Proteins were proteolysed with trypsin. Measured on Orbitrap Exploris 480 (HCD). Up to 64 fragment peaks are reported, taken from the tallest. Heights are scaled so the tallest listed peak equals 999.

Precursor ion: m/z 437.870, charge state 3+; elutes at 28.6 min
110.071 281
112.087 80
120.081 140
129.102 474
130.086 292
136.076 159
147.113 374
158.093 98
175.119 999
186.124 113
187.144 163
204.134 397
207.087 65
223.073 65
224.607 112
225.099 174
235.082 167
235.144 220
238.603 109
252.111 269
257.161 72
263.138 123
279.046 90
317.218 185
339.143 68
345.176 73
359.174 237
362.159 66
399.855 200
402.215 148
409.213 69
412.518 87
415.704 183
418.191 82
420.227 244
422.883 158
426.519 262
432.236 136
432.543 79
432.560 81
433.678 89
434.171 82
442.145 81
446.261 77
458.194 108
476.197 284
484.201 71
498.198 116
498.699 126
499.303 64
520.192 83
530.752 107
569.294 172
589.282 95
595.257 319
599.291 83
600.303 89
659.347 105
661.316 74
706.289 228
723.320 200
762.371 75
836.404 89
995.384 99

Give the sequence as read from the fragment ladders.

Charge 3+ and m/z 437.870 put the neutral mass of the precursor at 1310.588 Da.

y ions: C-terminus first, starting mass water plus a proton (19.018):
y1 147.113: +128.095 = K
y2 204.134: +57.021 = G
y3 317.218: +113.084 = L/I
y4 446.261: +129.043 = E
y5 595.257: +148.996 = C(+45.99)
y6 723.320: +128.063 = Q
y7 836.404: +113.084 = L/I
Last y -> MH+ (whole peptide): 475.19 = a gap that this step does not resolve

Take a proton (1.007) as the start and read the b series from the N-terminus:
b2 252.111: +251.104 = a gap that may be H + N (this step gives no order)
b3 339.143: +87.032 = S
b4 476.197: +137.054 = H
b5 589.282: +113.085 = L/I
b 995.384: +406.102 = a gap that this step does not resolve
Taking water and the last b ion from MH+ leaves 298.20 = a gap that this step does not resolve

These singly charged ions give only part of the sequence: <gap 251.104>SHLQC(mmts)ELGK. L stands for leucine or isoleucine, which have the same mass.

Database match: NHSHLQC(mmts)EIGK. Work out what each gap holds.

NH accounts for the 251.104 gap (calc. 251.102).
Total: 1310.586 Da calculated, 1310.588 Da from the precursor.

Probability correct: 99%
Ions assigned: 147.11 is y1, 204.13 is y2, 317.22 is y3, 446.26 is y4, 595.26 is y5, 723.32 is y6, 362.16 is y6++, 836.40 is y7, 530.75 is y9++, 399.86 is y10+++, 252.11 is b2, 339.14 is b3, 476.20 is b4, 238.60 is b4++, 589.28 is b5, 359.17 is b6++, 433.68 is b7++, 995.38 is b8, 498.20 is b8++, 129.10 is y1-H2O, 130.09 is y1-NH3, 186.12 is y2-H2O, 706.29 is y6-NH3, 235.08 is b2-NH3, 458.19 is b4-H2O, 207.09 is int HS-H2O, 225.10 is int HS, 279.05 is int C(mmts)E, 520.19 is int LQC(mmts)E, 110.07 is imm H, 498.70 is b8++ iso1